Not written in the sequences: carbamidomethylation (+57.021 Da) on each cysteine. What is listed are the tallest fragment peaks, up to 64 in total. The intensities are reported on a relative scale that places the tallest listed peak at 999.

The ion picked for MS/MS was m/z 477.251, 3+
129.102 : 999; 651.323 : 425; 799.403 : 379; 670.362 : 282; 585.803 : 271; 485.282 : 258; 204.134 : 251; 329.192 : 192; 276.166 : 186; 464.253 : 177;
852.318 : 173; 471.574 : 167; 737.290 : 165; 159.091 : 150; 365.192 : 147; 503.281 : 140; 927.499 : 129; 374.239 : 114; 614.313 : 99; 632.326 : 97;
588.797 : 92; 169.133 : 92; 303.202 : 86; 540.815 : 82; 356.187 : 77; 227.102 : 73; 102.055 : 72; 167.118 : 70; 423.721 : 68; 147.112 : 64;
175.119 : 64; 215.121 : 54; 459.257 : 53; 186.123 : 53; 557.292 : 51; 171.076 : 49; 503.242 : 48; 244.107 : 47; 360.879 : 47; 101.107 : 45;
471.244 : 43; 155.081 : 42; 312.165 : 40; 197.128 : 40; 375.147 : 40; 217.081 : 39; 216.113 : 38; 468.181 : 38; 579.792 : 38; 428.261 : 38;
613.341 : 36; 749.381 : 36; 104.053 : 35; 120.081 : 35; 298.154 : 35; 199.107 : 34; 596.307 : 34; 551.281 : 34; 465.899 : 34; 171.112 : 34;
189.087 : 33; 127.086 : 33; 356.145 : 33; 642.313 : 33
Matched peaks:
101.107	a1
102.055	Imm-E
104.053	Imm-M
127.086	internal GP-CO
155.081	internal GP
159.091	Imm-W
175.119	y1
216.113	internal GW-CO
244.107	internal GW
312.165	y3-NH3
329.192	y3
375.147	internal MGW
428.261	y4
464.253	y9++
471.244	precursor-H2O+++
471.574	precursor-NH3+++
485.282	y5
503.242	b4
551.281	b10++
557.292	y10++
579.792	b11++
585.803	y11++
613.341	y6
614.313	b5-NH3
642.313	y12-H2O++
651.323	y12++
670.362	y7
799.403	y8
927.499	y9
Candidate: KMGWKEGQGVGPR, 0.99
Chemical formula: C62H100N20O17S; Theoretical neutral mass: 1428.7296 Da; Protein: G patch domain-containing protein 1 (GPATCH1, Q9BRR8); Location: 162-174; Measured neutral mass: 1428.731 Da; Residues whose order the peaks leave open: none

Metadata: Origin (species): Homo sapiens. Sample conditions: strain: HEK293T; material: cells. Enzyme: trypsin. Dissociation method: HCD.